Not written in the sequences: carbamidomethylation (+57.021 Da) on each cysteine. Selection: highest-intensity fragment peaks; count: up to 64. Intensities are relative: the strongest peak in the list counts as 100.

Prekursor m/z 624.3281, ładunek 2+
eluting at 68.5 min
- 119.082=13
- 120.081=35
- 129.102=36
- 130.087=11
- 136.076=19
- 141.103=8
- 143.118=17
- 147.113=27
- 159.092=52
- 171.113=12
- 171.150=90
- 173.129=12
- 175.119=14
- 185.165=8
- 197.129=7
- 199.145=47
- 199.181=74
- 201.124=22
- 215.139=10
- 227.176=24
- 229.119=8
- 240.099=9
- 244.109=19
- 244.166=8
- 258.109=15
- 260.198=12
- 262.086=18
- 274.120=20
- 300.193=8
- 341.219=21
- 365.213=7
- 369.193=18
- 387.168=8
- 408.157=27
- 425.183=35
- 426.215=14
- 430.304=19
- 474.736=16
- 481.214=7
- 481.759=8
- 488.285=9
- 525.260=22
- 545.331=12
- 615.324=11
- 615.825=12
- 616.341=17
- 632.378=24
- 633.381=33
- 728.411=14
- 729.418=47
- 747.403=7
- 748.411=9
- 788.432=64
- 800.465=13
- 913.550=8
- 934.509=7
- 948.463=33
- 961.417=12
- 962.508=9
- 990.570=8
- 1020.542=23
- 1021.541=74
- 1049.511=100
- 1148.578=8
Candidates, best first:
1. VVTCGWDGLIK (0.99)
Modified residues: only the fixed ones; Precursor mass error: +2.9 ppm; Cleavages seen: 8 of 10; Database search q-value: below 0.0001
Assigned peaks:
- 119.082=13 <?>
- 120.081=35 <?>
- 129.102=36 <y1-H2O>
- 130.087=11 <y1-NH3>
- 136.076=19 <?>
- 141.103=8 <?>
- 143.118=17 <?>
- 147.113=27 <y1>
- 159.092=52 <immonium W>
- 171.113=12 <?>
- 171.150=90 <a2>
- 173.129=12 <?>
- 175.119=14 <?>
- 185.165=8 <?>
- 197.129=7 <?>
- 199.145=47 <b2>
- 199.181=74 <?>
- 201.124=22 <?>
- 215.139=10 <?>
- 227.176=24 <?>
- 229.119=8 <?>
- 240.099=9 <?>
- 244.109=19 <?>
- 244.166=8 <?>
- 258.109=15 <?>
- 260.198=12 <y2>
- 262.086=18 <?>
- 274.120=20 <?>
- 300.193=8 <b3>
- 341.219=21 <?>
- 365.213=7 <?>
- 369.193=18 <?>
- 387.168=8 <?>
- 408.157=27 <?>
- 425.183=35 <?>
- 426.215=14 <?>
- 430.304=19 <y4>
- 474.736=16 <y8++>
- 481.214=7 <?>
- 481.759=8 <?>
- 488.285=9 <?>
- 525.260=22 <y9++>
- 545.331=12 <y5>
- 615.324=11 <precursor-H2O++>
- 615.825=12 <precursor-H2O++ isotope>
- 616.341=17 <?>
- 632.378=24 <?>
- 633.381=33 <?>
- 728.411=14 <?>
- 729.418=47 <?>
- 747.403=7 <?>
- 748.411=9 <?>
- 788.432=64 <y7>
- 800.465=13 <?>
- 913.550=8 <?>
- 934.509=7 <?>
- 948.463=33 <y8>
- 961.417=12 <?>
- 962.508=9 <?>
- 990.570=8 <?>
- 1020.542=23 <?>
- 1021.541=74 <?>
- 1049.511=100 <y9>
- 1148.578=8 <y10>

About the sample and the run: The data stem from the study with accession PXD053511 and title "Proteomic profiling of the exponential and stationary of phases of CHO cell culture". Source organism: Cricetulus griseus. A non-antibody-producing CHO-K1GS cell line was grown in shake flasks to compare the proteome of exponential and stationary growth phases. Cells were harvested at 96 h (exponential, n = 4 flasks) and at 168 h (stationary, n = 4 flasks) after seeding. The sample: strain: CHO-K1GS (non-antibody producing); material: cell pellet; medium: CD FortiCHO with 4 mM L-glutamine; treatment: cycloheximide before harvest; dose: 100 µg/ml for 5 min; time: 96 h (exponential phase). Protease used: trypsin. Setup: Orbitrap Eclipse, HCD.